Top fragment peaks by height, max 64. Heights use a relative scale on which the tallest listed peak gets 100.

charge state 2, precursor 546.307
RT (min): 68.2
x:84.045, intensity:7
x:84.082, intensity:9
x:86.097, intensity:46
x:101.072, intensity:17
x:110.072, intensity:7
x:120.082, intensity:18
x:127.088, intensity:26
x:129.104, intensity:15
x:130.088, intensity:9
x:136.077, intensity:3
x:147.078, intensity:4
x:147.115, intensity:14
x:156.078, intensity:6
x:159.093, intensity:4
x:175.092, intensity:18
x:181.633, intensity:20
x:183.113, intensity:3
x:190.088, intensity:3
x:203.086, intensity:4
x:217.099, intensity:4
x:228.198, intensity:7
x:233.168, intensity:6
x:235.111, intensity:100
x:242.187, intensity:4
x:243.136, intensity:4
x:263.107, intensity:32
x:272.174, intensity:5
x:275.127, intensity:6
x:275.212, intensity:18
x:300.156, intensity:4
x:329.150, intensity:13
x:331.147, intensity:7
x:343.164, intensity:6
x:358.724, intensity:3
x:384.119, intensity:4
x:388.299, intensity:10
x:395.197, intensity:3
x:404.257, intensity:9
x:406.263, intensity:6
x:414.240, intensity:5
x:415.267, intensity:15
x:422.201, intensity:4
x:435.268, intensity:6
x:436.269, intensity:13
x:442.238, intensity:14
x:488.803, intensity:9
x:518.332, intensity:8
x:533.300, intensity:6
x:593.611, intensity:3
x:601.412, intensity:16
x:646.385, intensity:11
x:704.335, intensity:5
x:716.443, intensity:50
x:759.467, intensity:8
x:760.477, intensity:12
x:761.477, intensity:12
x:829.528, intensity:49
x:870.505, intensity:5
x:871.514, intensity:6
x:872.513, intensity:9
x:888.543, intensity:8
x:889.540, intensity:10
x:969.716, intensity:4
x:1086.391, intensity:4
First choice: DFIDNVIKK
Confidence in the match: 99%
Runners-up: -
Modifications: none | Molecular formula: C50H82N12O15 | Share of listed intensity explained: 59% | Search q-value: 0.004 | Order not shown by the fragments: N5-V6
Assignments:
147.115: y1+
275.212: y2+
388.299: y3+
601.412: y5+
716.443: y6+
358.724: y6++
829.528: y7+
415.267: y7++
488.803: y8++
263.107: b2+
704.335: b6+
129.104: y1-H2O+
130.088: y1-NH3+
406.263: y7-H2O++
235.111: a2+
329.150: internal DNV
343.164: internal IDN
442.238: internal IDNV
84.082: immonium K-NH3
86.097: immonium L/I
120.082: immonium F

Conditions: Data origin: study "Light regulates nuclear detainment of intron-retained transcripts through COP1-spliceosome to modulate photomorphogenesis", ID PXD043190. Species: Arabidopsis thaliana. Recorded for this sample: genotype: DCS1 overexpression (YFP tag); treatment: immunoprecipitation bait DCS1 (YFP tag). Protein digestion was performed with trypsin. Peptides were fragmented with HCD and the spectra were recorded on Orbitrap Fusion.